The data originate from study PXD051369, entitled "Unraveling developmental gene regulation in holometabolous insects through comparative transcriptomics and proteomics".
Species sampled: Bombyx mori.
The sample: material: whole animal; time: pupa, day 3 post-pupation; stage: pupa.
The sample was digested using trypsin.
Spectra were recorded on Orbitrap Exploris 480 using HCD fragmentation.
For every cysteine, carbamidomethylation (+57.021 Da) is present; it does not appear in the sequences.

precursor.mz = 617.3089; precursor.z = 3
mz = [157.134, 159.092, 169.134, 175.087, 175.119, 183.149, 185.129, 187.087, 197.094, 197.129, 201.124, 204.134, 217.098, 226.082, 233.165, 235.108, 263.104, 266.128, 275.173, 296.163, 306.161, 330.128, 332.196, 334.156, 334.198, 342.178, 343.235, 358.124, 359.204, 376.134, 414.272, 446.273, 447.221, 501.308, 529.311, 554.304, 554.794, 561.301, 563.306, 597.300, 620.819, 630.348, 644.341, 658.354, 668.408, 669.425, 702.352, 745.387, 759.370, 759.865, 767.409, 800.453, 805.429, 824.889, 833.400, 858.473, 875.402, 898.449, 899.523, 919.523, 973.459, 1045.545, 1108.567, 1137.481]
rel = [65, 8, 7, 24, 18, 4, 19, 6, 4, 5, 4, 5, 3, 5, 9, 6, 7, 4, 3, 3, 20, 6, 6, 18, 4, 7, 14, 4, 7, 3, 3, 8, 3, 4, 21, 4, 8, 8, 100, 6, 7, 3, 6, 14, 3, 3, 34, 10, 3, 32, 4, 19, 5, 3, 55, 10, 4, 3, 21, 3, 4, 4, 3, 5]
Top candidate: ALFDYDPIRDDGLPSR
Probability: 99%
Alternative assignments: none
Modified residues: none
Elemental formula: C82H124N22O27
Calculated monoisotopic mass: 1848.9006 Da
Mass error: +2.3 ppm
Bond coverage: 10 of 15
Observed mass: 1848.905 Da
Assigned peaks:
y(10) 2+	563.306
a(2)	157.134
y(14) 2+	833.400
y(12) 2+	702.352
y(13) 2+	759.865
y(5)	529.311
b(2)	185.129
y(1)	175.119
y(10)-NH3 2+	554.794
y(3)-NH3	342.178
y(3)	359.204
internal-FD	263.104
y(11) 2+	620.819
internal-PIRDD	597.300
b(3)	332.196
internal-FD-CO	235.108
y(6)	644.341
y(10)-H2O 2+	554.304
y(7)	759.370
y(14)-NH3 2+	824.889
b(4)	447.221